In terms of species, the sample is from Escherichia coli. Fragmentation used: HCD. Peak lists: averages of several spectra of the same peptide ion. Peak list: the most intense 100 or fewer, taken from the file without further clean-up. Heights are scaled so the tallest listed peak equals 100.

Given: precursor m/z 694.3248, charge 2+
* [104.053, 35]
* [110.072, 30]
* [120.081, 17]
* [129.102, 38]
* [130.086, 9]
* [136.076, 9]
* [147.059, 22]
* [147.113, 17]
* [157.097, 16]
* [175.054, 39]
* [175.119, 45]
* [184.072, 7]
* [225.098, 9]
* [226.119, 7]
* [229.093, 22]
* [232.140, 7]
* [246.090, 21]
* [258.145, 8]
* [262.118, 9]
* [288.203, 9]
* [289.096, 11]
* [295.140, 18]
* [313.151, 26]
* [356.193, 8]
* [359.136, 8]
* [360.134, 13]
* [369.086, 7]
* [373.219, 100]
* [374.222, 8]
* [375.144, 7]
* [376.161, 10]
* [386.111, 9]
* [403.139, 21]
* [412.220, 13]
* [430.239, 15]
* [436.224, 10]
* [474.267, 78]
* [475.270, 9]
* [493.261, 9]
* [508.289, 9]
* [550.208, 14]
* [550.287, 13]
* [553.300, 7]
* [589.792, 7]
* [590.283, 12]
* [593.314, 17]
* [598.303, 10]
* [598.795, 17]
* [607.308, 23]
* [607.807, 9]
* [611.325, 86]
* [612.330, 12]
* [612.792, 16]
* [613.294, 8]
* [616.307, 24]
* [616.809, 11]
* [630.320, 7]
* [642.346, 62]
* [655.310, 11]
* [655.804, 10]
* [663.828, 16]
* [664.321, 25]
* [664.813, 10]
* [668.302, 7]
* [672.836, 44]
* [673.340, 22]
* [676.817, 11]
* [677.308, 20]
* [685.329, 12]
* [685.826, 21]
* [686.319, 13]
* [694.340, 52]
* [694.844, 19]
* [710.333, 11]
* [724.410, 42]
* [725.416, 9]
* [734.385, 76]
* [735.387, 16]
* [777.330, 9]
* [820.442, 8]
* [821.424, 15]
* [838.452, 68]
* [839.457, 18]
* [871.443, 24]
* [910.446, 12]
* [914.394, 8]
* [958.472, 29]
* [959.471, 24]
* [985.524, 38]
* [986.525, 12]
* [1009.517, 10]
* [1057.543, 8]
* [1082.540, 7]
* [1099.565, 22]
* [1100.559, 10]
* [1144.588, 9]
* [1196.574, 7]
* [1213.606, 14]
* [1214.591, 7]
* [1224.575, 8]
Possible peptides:
#1 [Acetyl]-MN[Deamidated]NFNLHTPTR (secure, 99%)
PTMs: acetylation on the N-terminus and deamidation on N2; Formula: C59H90N18O19S; Backbone bonds with an ion: 9 of 10
Fragment annotation: y_1 +R (175.119), y_3 +PT (373.219), y_4 +T (474.267), y_5 +H (611.325), y_6 +L (724.410), y_7 +N (838.452), y_8 +F (985.524), y_8²⁺ (493.261), y_9 +N (1099.565), y_9²⁺ (550.287), y_10 +N[Deamidated] (1214.591), b_6 (777.330), y_3-NH3 (356.193), y_5-H2O (593.314), y_7-H2O (820.442), y_7-NH3 (821.424), y_9-NH3 (1082.540), y_10-H2O (1196.574), y_10-H2O²⁺ (598.795), internal NF (262.118), internal NFN (376.161), imm(M) (104.053), imm(H) (110.072), imm(F) (120.081), y_3 isotope (374.222), y_4 isotope (475.270), y_5 isotope (612.330), y_6 isotope (725.416), y_7 isotope (839.457), y_8 isotope (986.525), y_9 isotope (1100.559)